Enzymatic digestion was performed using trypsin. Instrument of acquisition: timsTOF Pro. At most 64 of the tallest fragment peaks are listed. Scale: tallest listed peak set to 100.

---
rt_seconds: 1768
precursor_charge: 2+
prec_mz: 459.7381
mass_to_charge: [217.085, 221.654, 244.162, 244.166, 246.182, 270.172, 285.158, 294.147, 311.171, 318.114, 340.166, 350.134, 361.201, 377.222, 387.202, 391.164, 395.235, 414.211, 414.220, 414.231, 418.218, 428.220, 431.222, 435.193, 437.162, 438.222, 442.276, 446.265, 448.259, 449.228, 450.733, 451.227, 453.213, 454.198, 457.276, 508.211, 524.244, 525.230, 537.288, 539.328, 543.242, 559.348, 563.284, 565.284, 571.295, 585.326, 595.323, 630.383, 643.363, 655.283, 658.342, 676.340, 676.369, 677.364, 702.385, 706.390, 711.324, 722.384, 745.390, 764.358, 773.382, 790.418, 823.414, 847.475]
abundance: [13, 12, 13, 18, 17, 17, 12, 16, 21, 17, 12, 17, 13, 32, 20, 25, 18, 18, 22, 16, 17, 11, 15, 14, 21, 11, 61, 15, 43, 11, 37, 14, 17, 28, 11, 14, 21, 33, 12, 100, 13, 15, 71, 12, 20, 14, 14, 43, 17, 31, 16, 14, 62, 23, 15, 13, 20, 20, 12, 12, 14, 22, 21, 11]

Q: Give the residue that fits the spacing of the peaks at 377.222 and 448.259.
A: Spacing 71.037 -> alanine (A), residue mass 71.037.

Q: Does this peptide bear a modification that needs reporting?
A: Nope.

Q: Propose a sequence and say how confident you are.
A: QNLDAMVK, 0.99

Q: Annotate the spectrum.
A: 246.182 (y2), 318.114 (int DAM), 377.222 (y3), 387.202 (y7-NH3++), 448.259 (y4), 450.733 (precursor-H2O++), 451.227 (precursor-NH3++), 453.213 (b4-H2O), 454.198 (b4-NH3), 524.244 (b5-H2O), 525.230 (b5-NH3), 563.284 (y5), 655.283 (b6-H2O), 676.369 (y6), 773.382 (y7-NH3), 790.418 (y7)

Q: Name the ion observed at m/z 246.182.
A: The peak at m/z 246.182 is assigned to y2, which represents the last 2 residues (VK), charge 1+.

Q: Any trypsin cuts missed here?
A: Missed sites: 0.

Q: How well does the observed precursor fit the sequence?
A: A theoretical m/z of 459.7393 puts the error at -2.6 ppm.

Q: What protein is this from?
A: Acyl-CoA dehydrogenase (E1J06_17690, A0AAX2R929), residues 93 to 100 (other genes whose proteins hold it: 3).